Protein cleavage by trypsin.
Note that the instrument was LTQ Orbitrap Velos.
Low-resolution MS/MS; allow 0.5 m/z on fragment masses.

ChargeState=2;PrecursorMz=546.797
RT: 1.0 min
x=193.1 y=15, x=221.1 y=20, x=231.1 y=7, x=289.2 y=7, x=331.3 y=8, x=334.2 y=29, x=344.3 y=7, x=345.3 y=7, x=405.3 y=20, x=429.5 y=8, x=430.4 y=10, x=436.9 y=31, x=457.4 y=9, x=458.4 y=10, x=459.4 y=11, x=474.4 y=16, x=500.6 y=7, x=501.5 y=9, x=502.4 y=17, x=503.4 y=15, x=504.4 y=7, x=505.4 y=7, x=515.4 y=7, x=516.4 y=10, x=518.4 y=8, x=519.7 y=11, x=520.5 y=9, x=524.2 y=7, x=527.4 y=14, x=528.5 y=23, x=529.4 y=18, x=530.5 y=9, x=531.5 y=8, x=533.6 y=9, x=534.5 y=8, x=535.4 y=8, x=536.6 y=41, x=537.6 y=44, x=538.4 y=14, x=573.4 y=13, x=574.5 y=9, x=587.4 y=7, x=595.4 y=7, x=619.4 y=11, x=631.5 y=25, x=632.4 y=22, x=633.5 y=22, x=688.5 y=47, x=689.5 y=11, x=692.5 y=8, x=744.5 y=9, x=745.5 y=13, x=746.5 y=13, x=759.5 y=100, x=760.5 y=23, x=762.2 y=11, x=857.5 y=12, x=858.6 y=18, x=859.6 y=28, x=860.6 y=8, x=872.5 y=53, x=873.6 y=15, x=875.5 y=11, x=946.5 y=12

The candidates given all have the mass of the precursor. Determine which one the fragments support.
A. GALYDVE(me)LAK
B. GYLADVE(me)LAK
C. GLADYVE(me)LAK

Result: B, GYLADVE(me)LAK.

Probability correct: 0.90
Labelled peaks:
  193.1 a2
  221.1 b2
  331.3 y3
  334.2 b3
  405.3 b4
  436.9 y8++
  474.4 y4
  518.4 y9++
  537.6 parent-H2O++
  573.4 y5
  619.4 b6
  688.5 y6
  689.5 y6 M+1
  759.5 y7
  760.5 y7 M+1
  857.5 b8-H2O
  872.5 y8
  873.6 y8 M+1
  875.5 b8
  946.5 b9